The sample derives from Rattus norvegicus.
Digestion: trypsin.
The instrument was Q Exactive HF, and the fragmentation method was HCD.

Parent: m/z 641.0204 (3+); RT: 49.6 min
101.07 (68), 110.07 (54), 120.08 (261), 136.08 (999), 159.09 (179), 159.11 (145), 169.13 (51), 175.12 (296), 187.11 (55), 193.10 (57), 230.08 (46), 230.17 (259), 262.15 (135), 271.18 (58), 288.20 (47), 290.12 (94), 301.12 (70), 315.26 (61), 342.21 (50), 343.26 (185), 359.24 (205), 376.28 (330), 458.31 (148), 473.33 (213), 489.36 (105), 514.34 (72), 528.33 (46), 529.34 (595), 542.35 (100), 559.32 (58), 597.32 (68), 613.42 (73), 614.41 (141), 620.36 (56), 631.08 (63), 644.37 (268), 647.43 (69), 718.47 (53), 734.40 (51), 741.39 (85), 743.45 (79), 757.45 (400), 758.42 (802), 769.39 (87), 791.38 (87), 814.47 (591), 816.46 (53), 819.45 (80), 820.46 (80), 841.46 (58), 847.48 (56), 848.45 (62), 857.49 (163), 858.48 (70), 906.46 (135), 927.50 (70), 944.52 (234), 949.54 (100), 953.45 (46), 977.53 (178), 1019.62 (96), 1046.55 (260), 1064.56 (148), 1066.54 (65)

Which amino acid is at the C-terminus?
R, arginine.

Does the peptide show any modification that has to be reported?
Yes, the peptide bears a TMT 6/10/11-plex tag on the N-terminus.

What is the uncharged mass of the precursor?
1920.039 Da, found by subtracting 1.00728 from the m/z and multiplying the difference by 3.

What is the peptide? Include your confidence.
[TMT6plex]-LWLDGYSVNDAVALR
How sure: 0.99

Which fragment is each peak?
136.08 immonium Y, 159.09 immonium W, 159.11 int SV-28, 175.12 y1, 187.11 int SV, 230.08 int ND, 230.17 tag ion, 271.18 y2-17, 288.20 y2, 301.12 int NDA, 315.26 a1, 342.21 y3-17, 343.26 b1, 359.24 y3, 458.31 y4, 529.34 b2, 644.37 y6, 741.39 y7-17, 757.45 b4, 758.42 y7, 814.47 b5, 857.49 y8, 927.50 y9-17, 944.52 y9, 949.54 a6, 977.53 b6, 1046.55 b7-18, 1064.56 b7